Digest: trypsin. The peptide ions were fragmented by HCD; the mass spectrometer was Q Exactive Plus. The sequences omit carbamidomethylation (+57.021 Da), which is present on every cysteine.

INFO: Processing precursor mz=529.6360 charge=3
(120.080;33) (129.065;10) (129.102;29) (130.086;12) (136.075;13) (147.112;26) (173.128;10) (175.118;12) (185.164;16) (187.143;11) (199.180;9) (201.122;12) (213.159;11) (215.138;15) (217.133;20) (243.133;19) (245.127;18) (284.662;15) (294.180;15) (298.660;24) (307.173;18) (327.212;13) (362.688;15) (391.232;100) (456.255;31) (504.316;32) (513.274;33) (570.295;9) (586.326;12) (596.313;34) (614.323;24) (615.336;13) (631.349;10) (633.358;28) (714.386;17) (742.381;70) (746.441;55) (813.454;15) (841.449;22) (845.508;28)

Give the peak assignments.
  120.080 b(2)-17(2+)
  129.102 y(1)-18
  130.086 y(1)-17
  147.112 y(1)
  185.164 internal VL-28
  213.159 internal VL
  215.138 internal LE-28
  217.133 internal PF-28
  243.133 internal LE
  245.127 internal PF
  294.180 y(2)
  298.660 b(6)-18(2+)
  327.212 b(3)
  362.688 b(7)-18(2+)
  391.232 y(3)
  456.255 b(4)
  504.316 y(4)
  513.274 b(5)
  586.326 a(6)
  596.313 b(6)-18
  614.323 b(6)
  633.358 y(5)
  714.386 a(7)
  742.381 b(7)
  746.441 y(6)
  813.454 a(8)
  841.449 b(8)
  845.508 y(7)

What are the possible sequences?
RVAEGTQVLELPFK
Conf.: 0.99

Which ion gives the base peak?
The peak at m/z 391.232 is the ion y(3), which here means the last 3 residues (PFK), charge 1+.